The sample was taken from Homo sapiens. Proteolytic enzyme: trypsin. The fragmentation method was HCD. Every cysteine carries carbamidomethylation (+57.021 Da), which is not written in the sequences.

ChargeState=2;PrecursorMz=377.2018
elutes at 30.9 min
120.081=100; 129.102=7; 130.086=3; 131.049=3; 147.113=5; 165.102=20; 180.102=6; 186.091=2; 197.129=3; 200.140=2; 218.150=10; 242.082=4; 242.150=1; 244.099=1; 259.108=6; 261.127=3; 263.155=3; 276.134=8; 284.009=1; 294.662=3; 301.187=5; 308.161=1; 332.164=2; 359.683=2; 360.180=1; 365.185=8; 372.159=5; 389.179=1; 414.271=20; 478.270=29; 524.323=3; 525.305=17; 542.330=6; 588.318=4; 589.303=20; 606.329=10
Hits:
1) FQLM(+15.99)AK	confident
Modified residues: oxidation on M4
Taxon: Homo sapiens
Labelled peaks: y(1) (147.113), y(2) (218.150), y(3) (365.185), y(4) (478.270), y(5) (606.329), b(2) (276.134), y(1)-H2O (129.102), y(1)-NH3 (130.086), y(2)-H2O (200.140), y(3)-CH4SO (301.187), y(4)-CH4SO (414.271), y(5)-CH4SO (542.330), y(5)-NH3 (589.303), b(2)-NH3 (259.108), internal QL (242.150), internal LM(+15.99) (261.127), internal LM(+15.99)A (332.164), F immonium (120.081)